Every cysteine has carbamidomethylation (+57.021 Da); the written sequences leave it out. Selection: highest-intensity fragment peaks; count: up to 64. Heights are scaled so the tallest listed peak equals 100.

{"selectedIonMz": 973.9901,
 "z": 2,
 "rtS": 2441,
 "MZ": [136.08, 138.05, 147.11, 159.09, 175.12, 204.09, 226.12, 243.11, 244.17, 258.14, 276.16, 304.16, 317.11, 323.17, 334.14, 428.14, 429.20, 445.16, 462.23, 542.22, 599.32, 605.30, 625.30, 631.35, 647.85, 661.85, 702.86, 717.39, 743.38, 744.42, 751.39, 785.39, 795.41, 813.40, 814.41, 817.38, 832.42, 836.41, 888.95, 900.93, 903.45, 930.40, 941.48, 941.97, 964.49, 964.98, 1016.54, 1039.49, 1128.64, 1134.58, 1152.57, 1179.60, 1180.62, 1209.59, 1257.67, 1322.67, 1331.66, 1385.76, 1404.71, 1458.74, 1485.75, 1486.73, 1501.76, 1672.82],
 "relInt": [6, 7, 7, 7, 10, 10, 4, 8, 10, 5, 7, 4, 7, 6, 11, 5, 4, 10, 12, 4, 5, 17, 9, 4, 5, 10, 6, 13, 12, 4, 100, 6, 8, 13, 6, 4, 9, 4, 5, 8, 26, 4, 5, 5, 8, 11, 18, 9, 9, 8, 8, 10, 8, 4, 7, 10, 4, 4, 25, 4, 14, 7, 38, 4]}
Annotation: y1 +K = 147.11; y2 +E = 276.16; y3 +W = 462.23; y4 +Y = 625.30; y6 +GL = 795.41; y9 +PEI = 1134.58; y14^2 = 888.95; b7 = 813.40; b9 +PE = 1039.49; b10 +I = 1152.57; b11 +G = 1209.59; b11^2 = 605.30; b12 +L = 1322.67; b12^2 = 661.85; b13 +Y = 1485.75; b13^2 = 743.38; b14^2 +W = 836.41; b15^2 +E = 900.93; y2-18 = 258.14; p-18^2 = 964.98; imm(Y) = 136.08; imm(W) = 159.09
Candidate: VAHREGYPEIGLYWEK (high, 99%)
Precursor mass error: -1.5 ppm
Bond coverage: 9 of 15

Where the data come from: The digestion used trypsin.